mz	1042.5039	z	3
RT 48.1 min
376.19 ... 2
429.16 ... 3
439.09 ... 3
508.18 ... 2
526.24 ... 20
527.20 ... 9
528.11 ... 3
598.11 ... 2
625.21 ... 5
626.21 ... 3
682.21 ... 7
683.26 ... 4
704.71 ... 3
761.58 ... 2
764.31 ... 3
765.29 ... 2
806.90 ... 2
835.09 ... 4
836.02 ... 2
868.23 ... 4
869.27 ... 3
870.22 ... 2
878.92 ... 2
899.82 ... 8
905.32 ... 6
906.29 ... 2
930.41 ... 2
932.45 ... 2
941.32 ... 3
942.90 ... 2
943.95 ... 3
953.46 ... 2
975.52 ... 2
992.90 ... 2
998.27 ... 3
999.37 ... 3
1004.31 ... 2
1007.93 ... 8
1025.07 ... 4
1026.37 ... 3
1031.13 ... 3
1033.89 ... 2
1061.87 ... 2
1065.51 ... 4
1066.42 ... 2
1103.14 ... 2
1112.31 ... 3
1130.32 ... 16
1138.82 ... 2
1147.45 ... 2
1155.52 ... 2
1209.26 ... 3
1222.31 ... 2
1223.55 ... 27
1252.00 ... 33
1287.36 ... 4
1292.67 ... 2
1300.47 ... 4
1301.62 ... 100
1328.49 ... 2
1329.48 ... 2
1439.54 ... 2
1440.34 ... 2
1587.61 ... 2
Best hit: (+229.16)-VHGQLPLYGMTIEESEDEWGVPHC(+57.02)L
Reliability: very strong
Modified residues: a TMT 6/10/11-plex tag on the N-terminus and carbamidomethylation on C24; Monoisotopic mass: 3124.4837 Da; Precursor error: +2.0 ppm; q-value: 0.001; Protein match: FERM, ARHGEF and pleckstrin domain-containing protein 1 (FARP1, Q9Y4F1); Taxon: Homo sapiens; Measured neutral mass: 3124.490 Da; Peptide ends: one end was not made by the enzyme; Residues the ladder does not order: V1-G3, Q4-L5, P6-E13, S15-E16, D17-E18, H23-L25
Marked peaks:
y22++ 1301.62
y10-H2O 1223.55
y4 526.24
y4 isotope 527.20
y6 682.21
y5 625.21
b13++ 835.09
b21++ 1300.47
y7 868.23
y6 isotope 683.26
b5 764.31
y5 isotope 626.21
y9 1112.31
y3 429.16
y11 1328.49

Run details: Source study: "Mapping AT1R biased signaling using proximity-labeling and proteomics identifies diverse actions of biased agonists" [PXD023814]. The analysed material came from Homo sapiens. Experimental condition: material: cells (streptavidin-enriched proximity-labeled proteins); genotype: doxycycline-inducible AT1R-APEX overexpression; extract: biotin-streptavidin enrichment; method: TMT multiplexed labeling, Orbitrap. Protease used: trypsin. MS/MS fragmentation: CID. MS2 resolution: low (0.5 m/z tolerance).